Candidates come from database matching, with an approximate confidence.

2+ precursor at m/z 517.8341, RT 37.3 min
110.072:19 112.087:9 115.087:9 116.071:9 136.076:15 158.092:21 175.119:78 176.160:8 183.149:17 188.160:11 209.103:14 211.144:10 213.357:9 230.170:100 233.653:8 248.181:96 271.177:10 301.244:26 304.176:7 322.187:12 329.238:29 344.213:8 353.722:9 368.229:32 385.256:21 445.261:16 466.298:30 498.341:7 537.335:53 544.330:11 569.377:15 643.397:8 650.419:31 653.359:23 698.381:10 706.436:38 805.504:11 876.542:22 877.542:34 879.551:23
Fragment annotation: 175.12 y1 +R, 385.26 y3 +PL, 498.34 y4 +I, 569.38 y5 +A, 706.44 y6 +H, 353.72 y6++, 329.24 b1 +(tmt)-V, 466.30 b2 +H, 537.34 b3 +A, 650.42 b4 +I, 158.09 y1-NH3, 271.18 y2-NH3, 368.23 y3-NH3, 301.24 a1, 183.15 internal IP-CO, 209.10 internal HA, 211.14 internal IP, 322.19 internal HAI, 110.07 immonium H, 112.09 immonium R-NH3, 230.17 intact tag
Call: (tmt)-VHAIPLR
Confidence: secure, 99%
Modifications: a TMT 6/10/11-plex tag on the N-terminus
Formula: C45[13C]4H84N13[15N]O10
Monoisotopic mass: 1033.6599 Da
Precursor mass error: -6.1 ppm
Cleavages seen: 5 of 6
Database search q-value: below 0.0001
Order not shown by the fragments: P5-L6

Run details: The sample derives from Equus caballus. Experimental condition: strain: Warmblood; material: gluteus medius muscle; mixed groups: myofibrillar myopathy and control horses in one TMT10 set; extract: RIPA buffer protein extract, tryptic peptides. Enzymatic digestion was performed using trypsin. The peptides were measured on Q Exactive HF.